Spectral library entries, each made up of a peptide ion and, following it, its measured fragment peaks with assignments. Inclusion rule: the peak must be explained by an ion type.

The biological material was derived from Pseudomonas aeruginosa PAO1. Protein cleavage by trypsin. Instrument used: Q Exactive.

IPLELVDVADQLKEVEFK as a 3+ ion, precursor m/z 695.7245
147.113 210 y1
183.149 999 a2
211.143 751 b2
215.139 154 internal-LE-CO
243.133 282 internal-LE
276.170 82 y2-H2O
294.180 647 y2
328.186 79 internal-LVD
340.186 464 internal-PLE
356.217 146 internal-LEL
423.222 157 y3
425.275 99 a4
453.269 492 b4
502.278 83 y8-NH3++
522.292 115 y4
552.340 135 internal-PLELV
566.354 79 b5
603.820 118 y10++
633.322 107 y5-H2O
651.334 187 y5
653.357 169 y11++
658.023 706 y17+++
667.362 195 internal-PLELVD
710.870 358 y12++
760.401 429 y13++
779.427 304 y6
780.446 185 b7
816.940 327 y14++
879.513 84 b8
881.465 651 y15++
892.515 169 y7
938.007 364 y16++
986.536 227 y17++
1020.573 126 y8
1135.597 241 y9
1206.628 366 y10
1305.699 86 y11
1306.711 91 b12
1420.726 240 y12
Reliability: 99%

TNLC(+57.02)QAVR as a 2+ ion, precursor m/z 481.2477
72.081 413 Imm-V
74.061 557 a1
84.045 260 Imm-Q-NH3
86.097 544 Imm-L/I
143.118 999 internal-AV-CO
171.113 360 internal-AV
175.119 504 y1
188.103 126 a2
198.087 60 b2-H2O
199.071 137 b2-NH3
200.139 112 internal-NL-CO
216.098 899 b2
228.134 56 internal-NL
274.186 121 y2
311.170 108 b3-H2O
312.153 51 b3-NH3
329.183 273 b3
345.225 259 y3
456.256 54 y4-NH3
473.283 546 y4
633.314 773 y5
746.396 584 y6
Reliability: 99%

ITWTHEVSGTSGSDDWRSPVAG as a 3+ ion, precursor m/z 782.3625
187.144 303 a2
197.127 162 b2-H2O
215.139 258 b2
586.331 244 y6
639.323 165 b5
768.372 600 b6
772.413 839 y7
867.432 917 b7
958.426 240 b17++
992.949 221 b18-H2O++
1001.951 255 b18++
1002.455 999 y9
1089.495 242 y10
1100.009 760 b20++
1112.535 232 b10
1146.515 253 y11
Reliability: 99%